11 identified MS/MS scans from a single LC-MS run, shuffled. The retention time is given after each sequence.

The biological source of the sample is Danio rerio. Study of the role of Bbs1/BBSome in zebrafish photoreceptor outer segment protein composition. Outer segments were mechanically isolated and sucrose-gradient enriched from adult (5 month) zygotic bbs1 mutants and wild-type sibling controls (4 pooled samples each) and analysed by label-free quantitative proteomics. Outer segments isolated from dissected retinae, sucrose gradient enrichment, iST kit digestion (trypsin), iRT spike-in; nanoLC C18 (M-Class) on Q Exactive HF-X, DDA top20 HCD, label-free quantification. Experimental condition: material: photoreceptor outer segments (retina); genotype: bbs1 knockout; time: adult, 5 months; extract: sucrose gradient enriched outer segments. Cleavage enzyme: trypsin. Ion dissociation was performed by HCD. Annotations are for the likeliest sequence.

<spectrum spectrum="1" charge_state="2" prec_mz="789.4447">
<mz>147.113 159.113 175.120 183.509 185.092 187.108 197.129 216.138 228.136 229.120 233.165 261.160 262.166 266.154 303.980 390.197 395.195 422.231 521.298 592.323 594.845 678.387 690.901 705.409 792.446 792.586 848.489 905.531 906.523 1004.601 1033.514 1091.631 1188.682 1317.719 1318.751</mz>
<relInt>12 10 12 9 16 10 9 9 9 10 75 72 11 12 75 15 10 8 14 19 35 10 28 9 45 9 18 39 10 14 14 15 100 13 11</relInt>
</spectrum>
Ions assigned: y_12 (1188.682); a_2 (233.165); b_2 (261.160); y_8 (792.446); y_9 (905.531); y_12^2 (594.845); y_6 (592.323); internal PS (185.092); b_3 (390.197); y_11 (1091.631); y_10 (1004.601); y_5 (521.298); y_13 (1317.719); y_1 (147.113); internal SV-CO (159.113); internal SV (187.108); y_7 (705.409); y_4 (422.231)
Peptide: LFEPSVLSLAVSSTK (99%)
Elution time: 96.7 minutes

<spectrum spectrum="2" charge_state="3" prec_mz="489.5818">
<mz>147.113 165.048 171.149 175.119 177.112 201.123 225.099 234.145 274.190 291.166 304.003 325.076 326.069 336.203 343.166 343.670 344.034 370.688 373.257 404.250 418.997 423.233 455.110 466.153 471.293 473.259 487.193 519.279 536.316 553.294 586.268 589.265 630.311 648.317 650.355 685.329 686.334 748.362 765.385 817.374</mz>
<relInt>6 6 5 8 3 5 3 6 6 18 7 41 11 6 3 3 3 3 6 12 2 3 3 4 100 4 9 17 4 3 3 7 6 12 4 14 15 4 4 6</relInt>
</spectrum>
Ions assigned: b_6-NH3 (685.329); y_1 (175.119); b_5 (589.265); y_3 (373.257); y_2 (274.190); b_7 (817.374); y_6 (765.385); y_6-NH3 (748.362); y_5 (650.355); y_4 (536.316); b_6-NH3^2 (343.166)
Peptide: KMEEALDNYVVR (99%)
Elution time: 51.9 minutes

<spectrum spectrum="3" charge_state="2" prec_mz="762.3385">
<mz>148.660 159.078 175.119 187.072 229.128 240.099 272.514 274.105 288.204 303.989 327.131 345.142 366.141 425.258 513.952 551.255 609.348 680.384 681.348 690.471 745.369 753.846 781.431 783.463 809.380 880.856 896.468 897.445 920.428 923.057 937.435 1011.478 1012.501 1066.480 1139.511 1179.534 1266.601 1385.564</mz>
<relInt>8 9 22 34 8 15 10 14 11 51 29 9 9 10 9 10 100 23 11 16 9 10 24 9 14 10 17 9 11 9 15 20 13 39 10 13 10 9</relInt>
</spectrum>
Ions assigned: y_5 (609.348); internal GE (187.072); b_3 (327.131); y_7 (781.431); y_6 (680.384); y_1 (175.119); y_9 (1011.478); y_8 (896.468); b_2 (240.099); internal SGE (274.105); y_11-H2O (1179.534); y_2 (288.204); y_3 (425.258); internal GE-CO (159.078); b_4-H2O (366.141)
Peptide: (pyro)-QQSGEDDTAPSHLR (99%)
Elution time: 25.8 minutes

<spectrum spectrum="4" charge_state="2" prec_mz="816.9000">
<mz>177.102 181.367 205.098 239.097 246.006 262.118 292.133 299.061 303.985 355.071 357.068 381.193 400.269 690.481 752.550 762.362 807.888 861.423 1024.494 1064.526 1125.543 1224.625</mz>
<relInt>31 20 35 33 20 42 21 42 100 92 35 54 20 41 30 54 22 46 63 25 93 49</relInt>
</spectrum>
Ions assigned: y_10 (1125.543); y_9 (1024.494); y_7 (762.362); y_11 (1224.625); y_8 (861.423); b_3 (262.118); b_2 (205.098); a_2 (177.102); precursor-H2O^2 (807.888)
Peptide: GFGFVTYVDQTGVDK (99%)
Elution time: 81.4 minutes

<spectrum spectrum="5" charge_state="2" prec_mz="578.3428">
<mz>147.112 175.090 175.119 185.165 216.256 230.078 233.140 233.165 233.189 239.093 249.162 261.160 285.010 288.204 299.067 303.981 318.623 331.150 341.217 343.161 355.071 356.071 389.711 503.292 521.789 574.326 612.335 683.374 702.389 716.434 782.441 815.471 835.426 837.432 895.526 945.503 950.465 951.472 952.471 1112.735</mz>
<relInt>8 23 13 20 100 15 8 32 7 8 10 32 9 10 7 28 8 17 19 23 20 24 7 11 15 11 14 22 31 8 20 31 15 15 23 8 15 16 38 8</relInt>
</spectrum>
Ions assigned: a_2 (233.165); b_2 (261.160); b_8 (815.471); y_9 (895.526); internal APSS (343.161); y_7 (683.374); y_8 (782.441); y_3 (341.217); y_6 (612.335); y_1 (147.112)
Peptide: LFLVAPSSPPK (99%)
Elution time: 68.6 minutes

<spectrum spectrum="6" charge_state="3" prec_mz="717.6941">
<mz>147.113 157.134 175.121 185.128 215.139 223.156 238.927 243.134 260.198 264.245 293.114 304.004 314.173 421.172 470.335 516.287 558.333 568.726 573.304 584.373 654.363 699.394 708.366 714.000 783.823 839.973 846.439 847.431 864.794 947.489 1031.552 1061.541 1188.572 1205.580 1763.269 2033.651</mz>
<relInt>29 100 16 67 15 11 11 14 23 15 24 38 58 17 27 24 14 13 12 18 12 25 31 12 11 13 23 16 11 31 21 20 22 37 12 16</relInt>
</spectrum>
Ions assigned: a_2 (157.134); b_2 (185.128); b_3 (314.173); y_11 (1205.580); y_8 (947.489); y_1 (147.113); y_4 (470.335); y_6 (699.394); internal YE (293.114); y_7 (846.439); y_2 (260.198); y_11-NH3 (1188.572); y_9 (1061.541); y_5 (584.373); internal YEQ (421.172); b_7 (847.431); internal IE-CO (215.139); internal IE (243.134)
Peptide: AIEIYEQVGSNTM(ox)DNPLLK (99%)
Elution time: 79.3 minutes

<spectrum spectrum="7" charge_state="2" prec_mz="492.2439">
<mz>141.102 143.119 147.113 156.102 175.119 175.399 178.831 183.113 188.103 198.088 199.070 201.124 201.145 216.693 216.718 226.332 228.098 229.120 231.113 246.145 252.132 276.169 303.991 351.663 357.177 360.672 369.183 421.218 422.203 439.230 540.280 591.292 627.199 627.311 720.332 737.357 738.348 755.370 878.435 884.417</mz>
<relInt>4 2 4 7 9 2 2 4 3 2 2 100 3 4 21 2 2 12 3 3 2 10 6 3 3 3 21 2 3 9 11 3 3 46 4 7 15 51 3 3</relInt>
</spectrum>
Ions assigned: a_2 (201.124); y_6 (755.370); y_5 (627.311); y_6-H2O^2 (369.183); y_6-NH3 (738.348); b_2 (229.120); y_4 (540.280); y_2 (276.169); y_3 (439.230); y_1 (175.119); y_6-H2O (737.357); b_3 (357.177); y_3-NH3 (422.203); y_3-H2O (421.218)
Peptide: DIQSTYTR (99%)
Elution time: 25.9 minutes

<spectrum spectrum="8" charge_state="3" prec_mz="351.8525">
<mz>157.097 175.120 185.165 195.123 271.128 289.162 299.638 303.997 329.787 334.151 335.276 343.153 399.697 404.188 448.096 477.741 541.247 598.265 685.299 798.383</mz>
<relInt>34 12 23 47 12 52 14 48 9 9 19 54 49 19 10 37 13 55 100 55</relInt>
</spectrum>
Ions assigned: y_6 (685.299); y_7 (798.383); y_5 (598.265); y_6^2 (343.153); y_2 (289.162); y_7^2 (399.697); y_9^2 (477.741); b_2 (157.097); y_3 (404.188); y_5^2 (299.638); y_4 (541.247); y_4^2 (271.128); y_1 (175.120); y_6-H2O^2 (334.151)
Peptide: VGVLSGHDNR (99%)
Elution time: 3.8 minutes

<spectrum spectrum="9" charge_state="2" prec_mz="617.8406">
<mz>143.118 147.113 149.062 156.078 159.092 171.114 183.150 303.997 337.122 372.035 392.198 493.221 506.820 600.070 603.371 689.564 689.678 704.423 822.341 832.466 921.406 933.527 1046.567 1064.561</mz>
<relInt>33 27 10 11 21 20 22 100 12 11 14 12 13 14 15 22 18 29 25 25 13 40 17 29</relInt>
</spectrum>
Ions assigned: y_8 (933.527); a_2 (143.118); y_6 (704.423); y_9 (1064.561); y_1 (147.113); y_7 (832.466); b_2 (171.114); y_9-H2O (1046.567); y_5 (603.371)
Peptide: GIMTQTLETIK (99%)
Elution time: 67.8 minutes

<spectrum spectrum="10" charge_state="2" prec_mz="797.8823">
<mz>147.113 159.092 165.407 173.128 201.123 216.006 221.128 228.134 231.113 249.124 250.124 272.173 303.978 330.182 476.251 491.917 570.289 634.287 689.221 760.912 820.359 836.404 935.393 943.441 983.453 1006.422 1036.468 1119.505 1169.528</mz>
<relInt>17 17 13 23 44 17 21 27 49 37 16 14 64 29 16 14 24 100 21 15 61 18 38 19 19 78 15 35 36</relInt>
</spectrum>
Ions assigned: y_6 (634.287); y_9 (1006.422); y_7 (820.359); b_2-H2O (231.113); y_2-NH3 (201.123); y_8 (935.393); b_2 (249.124); y_10 (1119.505); b_3-H2O (330.182); internal VQ (228.134); y_6-CH4SO (570.289); a_2 (221.128); immonium W (159.092); y_1 (147.113); b_4 (476.251)
Peptide: FTVQLADWPGDM(ox)AK (99%)
Elution time: 81.8 minutes

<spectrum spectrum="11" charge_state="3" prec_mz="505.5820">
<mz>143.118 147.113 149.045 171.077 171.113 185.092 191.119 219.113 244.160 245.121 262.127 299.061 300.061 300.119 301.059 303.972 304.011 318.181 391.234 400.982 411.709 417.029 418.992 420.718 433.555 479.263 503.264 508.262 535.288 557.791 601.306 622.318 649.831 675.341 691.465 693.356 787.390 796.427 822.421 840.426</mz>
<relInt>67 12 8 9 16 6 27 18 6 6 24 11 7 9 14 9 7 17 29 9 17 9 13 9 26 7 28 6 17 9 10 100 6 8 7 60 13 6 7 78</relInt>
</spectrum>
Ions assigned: y_5 (503.264); y_12^3 (433.555); y_7 (787.390); y_1 (147.113); y_11^2 (601.306); y_10^2 (557.791); y_12^2 (649.831)
Peptide: ESPSDVLFHPAGMK (99%)
Elution time: 66.1 minutes